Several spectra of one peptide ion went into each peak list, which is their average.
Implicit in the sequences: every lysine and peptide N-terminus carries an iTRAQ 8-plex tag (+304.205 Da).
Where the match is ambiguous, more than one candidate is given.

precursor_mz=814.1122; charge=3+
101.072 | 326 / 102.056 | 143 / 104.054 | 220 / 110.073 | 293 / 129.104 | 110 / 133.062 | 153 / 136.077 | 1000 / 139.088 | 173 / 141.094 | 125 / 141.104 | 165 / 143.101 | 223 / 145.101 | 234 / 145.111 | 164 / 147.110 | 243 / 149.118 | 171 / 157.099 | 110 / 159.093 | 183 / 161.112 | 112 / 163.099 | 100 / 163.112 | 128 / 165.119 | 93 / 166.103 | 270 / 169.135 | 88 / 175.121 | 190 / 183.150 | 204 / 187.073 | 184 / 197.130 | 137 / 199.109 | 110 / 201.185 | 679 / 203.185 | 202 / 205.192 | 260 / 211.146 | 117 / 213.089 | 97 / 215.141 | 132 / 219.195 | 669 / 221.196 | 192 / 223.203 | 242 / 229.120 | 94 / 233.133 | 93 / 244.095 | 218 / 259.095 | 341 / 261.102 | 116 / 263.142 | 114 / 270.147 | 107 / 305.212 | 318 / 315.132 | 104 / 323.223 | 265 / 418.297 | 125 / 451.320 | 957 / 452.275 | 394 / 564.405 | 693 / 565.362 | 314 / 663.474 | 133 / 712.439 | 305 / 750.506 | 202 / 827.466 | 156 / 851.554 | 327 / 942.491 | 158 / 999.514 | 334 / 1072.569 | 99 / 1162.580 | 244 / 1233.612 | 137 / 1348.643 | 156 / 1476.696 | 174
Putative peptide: FLFN(deam)N(deam)GYADQITSVLK [0.99]
PTMs: deamidation on N4 and deamidation on N5; Formula: C99[13C]14H174N24[15N]2O33; Theoretical neutral mass: 2439.3147 Da; Intensity explained: 40%; Bond coverage: 14 of 15; Protein: Bifunctional aldehyde-alcohol dehydrogenase AdhE (adhE, P0A9Q7); Residues the ladder does not order: F1-L2
Fragment assignments: y1 (451.320), y2 (564.405), y3 (663.474), y4 (750.506), y5 (851.554), b2 (565.362), b3 (712.439), b4 (827.466), b5 (942.491), b6 (999.514), b7 (1162.580), b8 (1233.612), b9 (1348.643), b10 (1476.696), int. ADQ (315.132), imm Q (101.072), imm Y (136.077), tag ion (305.212)

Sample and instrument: Sample: Escherichia coli. Which fragmentation method? HCD.